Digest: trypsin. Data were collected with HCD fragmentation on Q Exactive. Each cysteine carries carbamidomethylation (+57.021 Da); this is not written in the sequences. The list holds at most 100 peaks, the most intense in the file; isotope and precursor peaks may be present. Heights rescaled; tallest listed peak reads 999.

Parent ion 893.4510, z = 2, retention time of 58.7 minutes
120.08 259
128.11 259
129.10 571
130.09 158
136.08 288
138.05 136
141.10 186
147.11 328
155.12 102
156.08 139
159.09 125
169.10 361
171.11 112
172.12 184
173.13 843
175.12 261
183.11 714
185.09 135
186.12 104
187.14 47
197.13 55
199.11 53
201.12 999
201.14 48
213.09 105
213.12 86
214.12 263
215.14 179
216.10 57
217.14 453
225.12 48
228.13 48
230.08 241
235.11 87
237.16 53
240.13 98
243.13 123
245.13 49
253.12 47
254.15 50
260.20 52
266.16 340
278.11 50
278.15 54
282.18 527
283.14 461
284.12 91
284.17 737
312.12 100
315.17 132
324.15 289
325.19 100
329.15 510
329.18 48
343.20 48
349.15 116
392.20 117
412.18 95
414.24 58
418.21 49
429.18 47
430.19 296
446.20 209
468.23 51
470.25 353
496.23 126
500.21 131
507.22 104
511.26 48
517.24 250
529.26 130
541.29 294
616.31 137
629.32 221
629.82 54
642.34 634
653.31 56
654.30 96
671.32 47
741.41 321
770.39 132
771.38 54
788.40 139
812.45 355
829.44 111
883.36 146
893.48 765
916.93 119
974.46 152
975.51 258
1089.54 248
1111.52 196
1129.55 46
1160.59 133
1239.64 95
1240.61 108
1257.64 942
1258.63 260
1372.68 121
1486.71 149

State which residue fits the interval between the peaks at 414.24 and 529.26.
The separation is 115.02, consistent with aspartate (D) at residue mass 115.03.

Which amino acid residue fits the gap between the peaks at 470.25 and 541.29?
The spacing comes out at 71.04. That corresponds to alanine (A), residue mass 71.04.

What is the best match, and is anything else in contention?
  VTVNDPANYAVTAWHK, 0.99

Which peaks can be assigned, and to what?
129.10 -> y1-H2O, 130.09 -> y1-NH3, 136.08 -> imm Y, 141.10 -> int PA-CO, 147.11 -> y1, 159.09 -> imm W, 169.10 -> int PA, 171.11 -> int AV, 173.13 -> a2, 183.11 -> b2-H2O, 185.09 -> int DP-CO, 186.12 -> int VN-CO, 201.12 -> b2, 213.09 -> int DP, 214.12 -> int VN, 230.08 -> int ND, 235.11 -> int YA, 266.16 -> y2-H2O, 278.11 -> int NY, 282.18 -> b3-H2O, 283.14 -> int PAN, 284.12 -> int DPA, 284.17 -> y2, 315.17 -> int TVN, 324.15 -> int WH, 329.15 -> int VND, 343.20 -> int AVTA, 349.15 -> int ANY, 414.24 -> b4, 430.19 -> int TVND, 446.20 -> int PANY, 470.25 -> y3, 496.23 -> int TAWH, 511.26 -> b5-H2O, 517.24 -> int PANYA, 529.26 -> b5, 541.29 -> y4, 616.31 -> int PANYAV, 629.32 -> y11++, 642.34 -> y5, 741.41 -> y6, 812.45 -> y7, 974.46 -> b9, 975.51 -> y8, 1089.54 -> y9, 1160.59 -> y10, 1240.61 -> y11-NH3, 1257.64 -> y11, 1258.63 -> y11 isotope, 1372.68 -> y12, 1486.71 -> y13

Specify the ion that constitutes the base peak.
m/z 201.12 = b2; the first 2 residues (VT), charge 1+.

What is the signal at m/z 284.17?
What appears at m/z 284.17 is y2, namely the last 2 residues (HK), charge 1+.

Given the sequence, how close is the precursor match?
The theoretical value, m/z 893.4496, yields a relative error of +1.6 ppm.

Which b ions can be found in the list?
b2, b4, b5 and b9.